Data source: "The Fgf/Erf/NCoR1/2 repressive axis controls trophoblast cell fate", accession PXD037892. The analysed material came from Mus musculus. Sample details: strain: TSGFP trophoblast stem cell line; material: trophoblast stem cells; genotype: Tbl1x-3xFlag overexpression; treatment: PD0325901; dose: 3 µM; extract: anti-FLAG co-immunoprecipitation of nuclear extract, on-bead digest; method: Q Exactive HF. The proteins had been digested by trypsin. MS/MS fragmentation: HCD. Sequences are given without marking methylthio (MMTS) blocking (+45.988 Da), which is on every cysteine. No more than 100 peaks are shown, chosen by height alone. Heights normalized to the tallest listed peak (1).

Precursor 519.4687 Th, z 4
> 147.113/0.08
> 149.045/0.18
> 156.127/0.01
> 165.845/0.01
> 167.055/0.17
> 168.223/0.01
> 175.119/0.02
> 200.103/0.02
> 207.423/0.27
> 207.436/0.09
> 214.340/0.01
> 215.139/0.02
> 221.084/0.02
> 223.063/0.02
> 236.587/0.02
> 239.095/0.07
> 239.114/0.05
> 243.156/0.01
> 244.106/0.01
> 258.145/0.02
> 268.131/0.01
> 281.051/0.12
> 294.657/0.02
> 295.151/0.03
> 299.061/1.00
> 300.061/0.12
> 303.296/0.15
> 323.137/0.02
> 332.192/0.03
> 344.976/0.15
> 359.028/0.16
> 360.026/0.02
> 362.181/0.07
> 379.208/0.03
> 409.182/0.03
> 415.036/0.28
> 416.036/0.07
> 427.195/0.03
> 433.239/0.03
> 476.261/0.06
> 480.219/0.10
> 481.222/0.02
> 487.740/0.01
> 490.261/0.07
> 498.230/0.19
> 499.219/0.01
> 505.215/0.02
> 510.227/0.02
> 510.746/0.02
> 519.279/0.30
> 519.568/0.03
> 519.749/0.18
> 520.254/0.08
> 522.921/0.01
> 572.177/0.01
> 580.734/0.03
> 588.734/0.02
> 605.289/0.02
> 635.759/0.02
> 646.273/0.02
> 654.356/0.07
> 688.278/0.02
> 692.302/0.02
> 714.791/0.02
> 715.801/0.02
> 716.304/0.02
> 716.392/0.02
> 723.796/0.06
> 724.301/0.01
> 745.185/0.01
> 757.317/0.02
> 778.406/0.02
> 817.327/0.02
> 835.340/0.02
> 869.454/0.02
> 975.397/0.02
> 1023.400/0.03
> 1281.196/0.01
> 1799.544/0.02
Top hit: HTSTAM[+15.9949]AAQHGMDDDGTGQK [98%]
Modifications: oxidation on M6 | Calculated mass: 2073.8480 Da | Share of listed intensity explained: 16% | Cleavages seen: 13 of 19 | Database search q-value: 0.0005 | Protein: Gelsolin (Gsn, P13020) | Taxon: Mus musculus | Observed mass: 2073.846 Da
Assignments: 147.113 -> y1, 239.114 -> b2, 258.145 -> y2-NH3, 323.137 -> b6²⁺, 332.192 -> y3, 409.182 -> b4-H2O, 427.195 -> b4, 433.239 -> y4, 480.219 -> b5-H2O, 481.222 -> b5-H2O M+1, 490.261 -> y5, 498.230 -> b5, 580.734 -> y11²⁺, 605.289 -> y6, 635.759 -> y12-H2O²⁺, 715.801 -> y14²⁺, 716.304 -> b7, 817.327 -> y8-H2O, 835.340 -> y8, 1023.400 -> y10